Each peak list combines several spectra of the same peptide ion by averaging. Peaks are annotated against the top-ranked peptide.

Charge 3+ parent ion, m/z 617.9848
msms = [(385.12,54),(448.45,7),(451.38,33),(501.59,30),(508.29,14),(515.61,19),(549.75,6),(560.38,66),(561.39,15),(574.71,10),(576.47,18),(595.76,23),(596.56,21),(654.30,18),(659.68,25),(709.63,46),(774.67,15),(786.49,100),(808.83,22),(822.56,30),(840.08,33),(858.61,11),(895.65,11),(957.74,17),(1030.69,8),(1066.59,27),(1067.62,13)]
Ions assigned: 560.38 is b3+, 561.39 is b3+ isotope, 595.76 is b8++, 709.63 is b10++, 786.49 is b5+, 822.56 is y6+, 1030.69 is b7+, 1066.59 is y8+, 1067.62 is y8+ isotope
Rank 1: [iTRAQ8plex]-GPTPEPFC[Carbamidomethyl]QVM[Oxidation]LR (90%)
Modified residues: an iTRAQ 8-plex tag on the N-terminus, carbamidomethylation on C8 and oxidation on M11 | Share of listed intensity explained: 47% | Backbone bonds with an ion: 5 of 12 | Protein match: Lactoylglutathione lyase GLX1 (GLX1, O65398) | Position in protein: 142-154 | Order not shown by the fragments: G1-T3, P4-E5, P6-F7, Q9-V10, M11-R13

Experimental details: The sample under study is from Arabidopsis thaliana. Fragmentation: CID. Expect fragment mass errors of up to 0.5 m/z.